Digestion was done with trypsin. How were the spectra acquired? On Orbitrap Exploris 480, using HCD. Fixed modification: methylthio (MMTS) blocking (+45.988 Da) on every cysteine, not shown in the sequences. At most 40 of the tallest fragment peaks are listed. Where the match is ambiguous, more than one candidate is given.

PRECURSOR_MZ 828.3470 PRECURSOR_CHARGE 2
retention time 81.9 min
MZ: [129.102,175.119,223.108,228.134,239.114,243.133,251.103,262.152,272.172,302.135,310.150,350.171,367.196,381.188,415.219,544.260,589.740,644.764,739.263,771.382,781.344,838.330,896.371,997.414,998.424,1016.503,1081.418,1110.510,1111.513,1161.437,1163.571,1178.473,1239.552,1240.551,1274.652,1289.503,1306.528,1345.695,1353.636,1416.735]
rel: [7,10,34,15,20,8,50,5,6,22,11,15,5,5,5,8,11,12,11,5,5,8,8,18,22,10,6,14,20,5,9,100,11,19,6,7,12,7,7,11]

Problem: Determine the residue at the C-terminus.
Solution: The residue is arginine (R).

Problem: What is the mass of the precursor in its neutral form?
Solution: By the relation M = (m/z − 1.00728) × 2, M is 1654.679 Da.

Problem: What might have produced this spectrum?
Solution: SYVQPNEVCNWDR
P(correct): 0.90
Competing matches: none in contention

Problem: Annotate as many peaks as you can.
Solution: 175.119 is y1, 223.108 is a2, 228.134 is int(VQ), 251.103 is b2, 350.171 is b3, 589.740 is y9++, 644.764 is y10-H2O++, 739.263 is y5, 838.330 is y6, 1081.418 is y8, 1161.437 is y9-NH3, 1178.473 is y9, 1289.503 is y10-NH3, 1306.528 is y10

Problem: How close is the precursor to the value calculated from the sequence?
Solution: Since the calculated m/z is 828.3507, the error works out to -4.4 ppm.

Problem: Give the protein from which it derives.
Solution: Myeloid-associated differentiation marker (Myadm, Q6VBQ5), residues 276 to 288.

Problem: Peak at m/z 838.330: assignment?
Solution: What appears at m/z 838.330 is y6, namely the last 6 residues (VCNWDR), charge 1+.

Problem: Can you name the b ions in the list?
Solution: b2 and b3.